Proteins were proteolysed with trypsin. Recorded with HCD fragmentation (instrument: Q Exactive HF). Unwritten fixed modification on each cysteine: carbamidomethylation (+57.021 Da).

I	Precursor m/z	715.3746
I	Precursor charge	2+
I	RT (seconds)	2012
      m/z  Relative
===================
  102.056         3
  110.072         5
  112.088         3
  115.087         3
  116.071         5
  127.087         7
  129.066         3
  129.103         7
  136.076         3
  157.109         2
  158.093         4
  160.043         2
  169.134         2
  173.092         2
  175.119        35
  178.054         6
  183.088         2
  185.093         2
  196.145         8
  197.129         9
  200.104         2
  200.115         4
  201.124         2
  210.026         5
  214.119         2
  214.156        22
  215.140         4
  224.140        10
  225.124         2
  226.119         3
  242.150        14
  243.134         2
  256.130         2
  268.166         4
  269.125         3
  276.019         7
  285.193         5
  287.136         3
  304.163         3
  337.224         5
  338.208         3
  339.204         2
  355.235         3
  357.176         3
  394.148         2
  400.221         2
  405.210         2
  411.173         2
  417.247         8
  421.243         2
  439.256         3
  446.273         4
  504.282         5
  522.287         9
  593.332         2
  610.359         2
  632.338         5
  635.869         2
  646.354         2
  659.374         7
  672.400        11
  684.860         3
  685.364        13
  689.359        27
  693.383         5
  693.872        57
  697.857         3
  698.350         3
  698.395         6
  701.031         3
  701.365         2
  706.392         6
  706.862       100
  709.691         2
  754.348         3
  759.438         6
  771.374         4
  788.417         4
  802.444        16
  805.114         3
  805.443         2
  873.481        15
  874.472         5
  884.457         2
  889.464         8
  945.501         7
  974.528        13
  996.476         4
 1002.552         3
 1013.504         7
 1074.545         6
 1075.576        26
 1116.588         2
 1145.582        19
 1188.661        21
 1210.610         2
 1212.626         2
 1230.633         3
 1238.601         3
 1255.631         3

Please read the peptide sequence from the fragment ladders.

With a charge of 2+, the precursor at m/z 715.3746 amounts to 1428.735 Da as a neutral molecule.

y ladder, starting at 19.018 for water plus a proton, read from the C-terminus:
y1 175.119: +156.101 = R
y2 304.163: +129.044 = E
y3 417.247: +113.084 = L/I
y5 659.374: +242.127 = a gap that may be E + L/I, or K + N (this step gives no order)
y6 788.417: +129.043 = E
y7 889.464: +101.047 = T
y8 1002.552: +113.088 = L/I
y9 1116.588: +114.036 = N
y10 1230.633: +114.045 = N
Last y -> MH+ (whole peptide): 199.11 = a gap that may be A + Q (this step gives no order)

b ions, from the N-terminus, starting at a proton (1.007):
b ion 200.115: +199.108 = a gap that may be A + Q (this step gives no order)
b ion 771.374: +571.259 = an unassigned stretch
b ion 884.457: +113.083 = L/I
b ion 1013.504: +129.047 = E
b ion 1255.631: +242.127 = a gap that may be E + L/I, or K + N (this step gives no order)
Last b ion to whole peptide (MH+, less water): 156.10 = R

Putting the steps together: {199.108}NNLTELELER. This is not a full sequence. L stands for leucine or isoleucine, which have the same mass.

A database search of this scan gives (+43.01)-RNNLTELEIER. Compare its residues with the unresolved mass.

The gap of 199.108 is (+43.01)-R, calculated 199.107.
The whole peptide comes to 1428.732 Da, against 1428.735 measured.

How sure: 85%
Fragment assignments:
- y1, 175.119
- y2, 304.163
- y3, 417.247
- y5, 659.374
- y6, 788.417
- y7, 889.464
- y8, 1002.552
- y9, 1116.588
- y10, 1230.633
- b1, 200.115
- b6, 771.374
- b7, 884.457
- b8, 1013.504
- b10, 1255.631
- y1-H2O, 157.109
- y1-NH3, 158.093
- y2-NH3, 287.136
- y3-NH3, 400.221
- y10-H2O, 1212.626
- b3-NH3, 411.173
- b6-NH3, 754.348
- b8-NH3, 996.476
- b10-NH3, 1238.601
- p-NH3++, 706.862
- imm(E), 102.056
- imm(R-NH3), 112.088